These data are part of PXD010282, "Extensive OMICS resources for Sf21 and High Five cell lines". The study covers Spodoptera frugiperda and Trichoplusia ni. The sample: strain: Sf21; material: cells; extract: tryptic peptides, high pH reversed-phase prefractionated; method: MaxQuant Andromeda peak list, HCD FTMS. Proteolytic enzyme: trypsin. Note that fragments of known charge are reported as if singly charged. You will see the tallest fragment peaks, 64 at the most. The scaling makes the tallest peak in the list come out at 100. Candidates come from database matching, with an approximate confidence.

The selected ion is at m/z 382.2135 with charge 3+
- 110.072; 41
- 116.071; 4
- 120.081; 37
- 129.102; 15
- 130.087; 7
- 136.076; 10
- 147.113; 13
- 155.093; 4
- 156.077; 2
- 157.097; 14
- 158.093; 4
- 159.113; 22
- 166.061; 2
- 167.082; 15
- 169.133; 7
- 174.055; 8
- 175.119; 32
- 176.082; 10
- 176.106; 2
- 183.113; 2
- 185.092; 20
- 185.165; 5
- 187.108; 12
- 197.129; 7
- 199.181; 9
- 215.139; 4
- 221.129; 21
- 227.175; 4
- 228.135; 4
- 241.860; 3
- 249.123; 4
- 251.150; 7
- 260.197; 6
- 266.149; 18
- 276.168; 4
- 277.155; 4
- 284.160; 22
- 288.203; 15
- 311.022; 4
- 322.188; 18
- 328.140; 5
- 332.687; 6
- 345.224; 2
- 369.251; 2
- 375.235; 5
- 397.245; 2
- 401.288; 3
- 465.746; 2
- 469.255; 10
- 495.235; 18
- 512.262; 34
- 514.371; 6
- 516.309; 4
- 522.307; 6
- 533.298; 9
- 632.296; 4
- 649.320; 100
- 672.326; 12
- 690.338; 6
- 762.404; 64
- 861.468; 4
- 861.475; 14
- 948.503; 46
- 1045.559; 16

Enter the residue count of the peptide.
9 residues in total.

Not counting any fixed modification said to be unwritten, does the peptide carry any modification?
Yes. Present: oxidation to kynurenine on W7.

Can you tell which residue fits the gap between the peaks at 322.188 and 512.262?
Between the peaks lies a gap of 190.074, matching tryptophan (W) with oxidation to kynurenine, for which the residue mass is 190.074.

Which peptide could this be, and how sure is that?
VPSVIHW[Trp->Kynurenin]FR - highly likely

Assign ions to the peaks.
- 110.072: H immonium
- 120.081: F immonium
- 157.097: PS-CO internal
- 158.093: y1-NH3
- 159.113: SV-CO internal
- 167.082: PS-H2O internal
- 169.133: a2
- 175.119: y1
- 185.092: PS internal
- 187.108: SV internal
- 197.129: b2
- 251.150: IH internal
- 266.149: b3-H2O
- 284.160: b3
- 322.188: y2
- 328.140: HW[Trp->Kynurenin] internal
- 397.245: PSVI internal
- 465.746: y7-H2O++
- 495.235: y3-NH3
- 512.262: y3
- 632.296: y4-NH3
- 649.320: y4
- 762.404: y5
- 861.475: y6
- 948.503: y7
- 1045.559: y8

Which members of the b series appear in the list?
b2 and b3.

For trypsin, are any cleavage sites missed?
None present.

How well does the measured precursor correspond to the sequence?
The m/z should be 382.2136 in theory, so the error is -0.2 ppm.